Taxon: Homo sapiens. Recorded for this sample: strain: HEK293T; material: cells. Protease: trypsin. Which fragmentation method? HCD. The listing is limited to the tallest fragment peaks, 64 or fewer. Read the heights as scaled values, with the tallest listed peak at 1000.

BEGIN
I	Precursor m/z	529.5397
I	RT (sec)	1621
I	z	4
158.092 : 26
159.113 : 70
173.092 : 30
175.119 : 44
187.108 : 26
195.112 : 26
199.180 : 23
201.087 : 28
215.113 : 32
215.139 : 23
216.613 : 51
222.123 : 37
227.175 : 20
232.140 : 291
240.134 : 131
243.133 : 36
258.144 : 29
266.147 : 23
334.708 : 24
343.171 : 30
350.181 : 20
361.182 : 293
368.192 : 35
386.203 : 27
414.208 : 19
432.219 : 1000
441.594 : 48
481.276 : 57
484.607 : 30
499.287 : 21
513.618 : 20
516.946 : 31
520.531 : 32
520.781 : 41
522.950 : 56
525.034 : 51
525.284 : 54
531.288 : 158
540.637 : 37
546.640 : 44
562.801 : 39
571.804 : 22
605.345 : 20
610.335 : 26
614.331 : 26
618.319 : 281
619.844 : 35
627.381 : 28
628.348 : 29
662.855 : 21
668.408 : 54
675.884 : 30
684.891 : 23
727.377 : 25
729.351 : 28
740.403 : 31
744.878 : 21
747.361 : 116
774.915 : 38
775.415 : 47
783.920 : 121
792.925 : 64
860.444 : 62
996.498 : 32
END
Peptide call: EKQLKEEEKILESVAEGR
Reliability: 0.99
Mods: none; Monoisotopic mass: 2114.1219 Da; Source protein: Probable ATP-dependent RNA helicase DDX41 (DDX41, Q9UJV9); Location: 107-124; Taxon: Homo sapiens; Order not shown by the fragments: E1-K2, E6-K9
Explained peaks: y4 (432.219), y3 (361.182), y2 (232.140), y6 (618.319), y5 (531.288), b2-H2O (240.134), b13-H2O++ (783.920), y7 (747.361), internal SV-CO (159.113), b13++ (792.925), y8 (860.444), b4-H2O (481.276), precursor-NH3++++ (525.284), y4++ (216.613), precursor-H2O++++ (525.034), y1 (175.119), b9-H2O++ (562.801), internal LE (243.133), b3-H2O (368.192), y2-NH3 (215.113), b8-H2O (996.498), b12-H2O++ (740.403), internal AE-CO (173.092), y3-H2O (343.171), b11-H2O++ (675.884), b10++ (628.348), b2 (258.144), y7-H2O (729.351), internal AE (201.087), b5 (627.381), b3 (386.203), y1-NH3 (158.092), internal SV (187.108), internal IL-CO (199.180), y5++ (266.147), internal LE-CO (215.139), b11++ (684.891), b9++ (571.804), y13++ (744.878), b4 (499.287), internal IL (227.175), y4-H2O (414.208)